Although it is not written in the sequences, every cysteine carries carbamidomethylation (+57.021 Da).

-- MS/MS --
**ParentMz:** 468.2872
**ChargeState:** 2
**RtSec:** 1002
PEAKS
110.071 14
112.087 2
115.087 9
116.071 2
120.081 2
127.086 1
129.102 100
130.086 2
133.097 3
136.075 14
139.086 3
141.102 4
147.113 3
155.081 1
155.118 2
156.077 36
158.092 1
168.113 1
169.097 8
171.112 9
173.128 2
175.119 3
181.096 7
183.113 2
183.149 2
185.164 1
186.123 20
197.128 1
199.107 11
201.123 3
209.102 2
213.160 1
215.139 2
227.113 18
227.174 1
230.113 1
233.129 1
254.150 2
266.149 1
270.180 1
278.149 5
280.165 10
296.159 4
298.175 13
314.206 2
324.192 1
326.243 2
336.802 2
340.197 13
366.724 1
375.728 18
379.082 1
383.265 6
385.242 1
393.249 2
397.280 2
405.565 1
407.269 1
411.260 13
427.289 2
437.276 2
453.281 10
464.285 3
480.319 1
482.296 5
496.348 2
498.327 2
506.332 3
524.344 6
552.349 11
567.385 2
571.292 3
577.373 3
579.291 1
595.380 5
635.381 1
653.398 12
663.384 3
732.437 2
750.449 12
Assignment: GKPTVILAH
Reliability: 0.99
Modifications: none
Chemical formula: C43H74N12O11
Matched intensity: 48%
Cleavages seen: 7 of 8
Termini: one end was not made by the enzyme
Order taken from the database: G1-K2
Peaks accounted for: {"156.077": "y(1) +H", "227.113": "y(2) +A", "340.197": "y(3) +L", "453.281": "y(4) +I", "552.349": "y(5) +V", "653.398": "y(6) +T", "750.449": "y(7) +P", "375.728": "y(7)^2", "186.123": "b(2) +GK", "209.102": "y(2)-18", "635.381": "y(6)-18", "732.437": "y(7)-18", "366.724": "y(7)-18^2", "168.113": "b(2)-18", "169.097": "b(2)-17", "266.149": "b(3)-17", "280.165": "int(PTV-18)", "298.175": "int(PTV)", "314.206": "int(TVI)", "326.243": "int(VIL)", "397.280": "int(VILA)", "411.260": "int(PTVI)", "427.289": "int(TVIL)", "524.344": "int(PTVIL)", "595.380": "int(PTVILA)", "110.071": "H immonium"}

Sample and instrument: Proteins were digested with trypsin. Precursors were fragmented using HCD; instrument: Q Exactive.